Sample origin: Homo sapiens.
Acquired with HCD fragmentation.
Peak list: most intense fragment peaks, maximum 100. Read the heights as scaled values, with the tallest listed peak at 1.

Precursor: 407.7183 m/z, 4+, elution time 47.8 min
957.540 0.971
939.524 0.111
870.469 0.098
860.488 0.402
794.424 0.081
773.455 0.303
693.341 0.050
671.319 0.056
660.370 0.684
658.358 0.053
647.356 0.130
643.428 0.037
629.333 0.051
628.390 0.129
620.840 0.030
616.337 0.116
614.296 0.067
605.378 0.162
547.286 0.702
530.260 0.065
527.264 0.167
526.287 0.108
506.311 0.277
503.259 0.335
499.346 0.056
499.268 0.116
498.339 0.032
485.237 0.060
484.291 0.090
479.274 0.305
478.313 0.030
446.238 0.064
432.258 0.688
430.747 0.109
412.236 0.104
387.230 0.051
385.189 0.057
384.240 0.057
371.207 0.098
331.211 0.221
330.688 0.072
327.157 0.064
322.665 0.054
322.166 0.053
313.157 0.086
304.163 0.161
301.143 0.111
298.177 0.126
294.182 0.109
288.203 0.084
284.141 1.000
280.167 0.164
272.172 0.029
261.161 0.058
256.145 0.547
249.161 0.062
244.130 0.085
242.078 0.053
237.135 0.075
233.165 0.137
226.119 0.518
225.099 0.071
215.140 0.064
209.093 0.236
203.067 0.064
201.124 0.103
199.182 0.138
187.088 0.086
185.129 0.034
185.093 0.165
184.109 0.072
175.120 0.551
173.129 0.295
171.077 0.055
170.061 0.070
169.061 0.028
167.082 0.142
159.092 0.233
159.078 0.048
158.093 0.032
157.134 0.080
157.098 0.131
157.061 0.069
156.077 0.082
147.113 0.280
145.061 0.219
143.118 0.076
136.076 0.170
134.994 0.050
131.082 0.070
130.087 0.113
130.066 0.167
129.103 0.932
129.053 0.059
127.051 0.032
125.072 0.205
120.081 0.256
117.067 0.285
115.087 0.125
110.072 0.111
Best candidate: GSDKPWPSLLDKER - near certain
Calculated mass: 1626.8366 Da
Matched intensity: 41%
Cleavages seen: 11 of 13
Protein: NF-kappa-B-activating protein (NKAP, Q8N5F7)
Residues: 109-122
Taxon: Homo sapiens
Identified fragments:
- y1, 175.120
- y2, 304.163
- y3, 432.258
- y4, 547.286
- y5, 660.370
- y5++, 330.688
- y6, 773.455
- y6++, 387.230
- y7, 860.488
- y7++, 430.747
- y8, 957.540
- y8++, 479.274
- y10++, 620.840
- b2, 145.061
- b5, 485.237
- b6, 671.319
- y1-NH3, 158.093
- y4-NH3, 530.260
- y8-H2O, 939.524
- b2-H2O, 127.051
- b3-H2O, 242.078
- b6-H2O++, 327.157
- a2, 117.067
- int(PSL-H2O), 280.167
- int(PSL), 298.177
- int(KPW), 412.236
- int(PSLLD), 526.287
- int(DKPW), 527.264
- imm. W, 159.092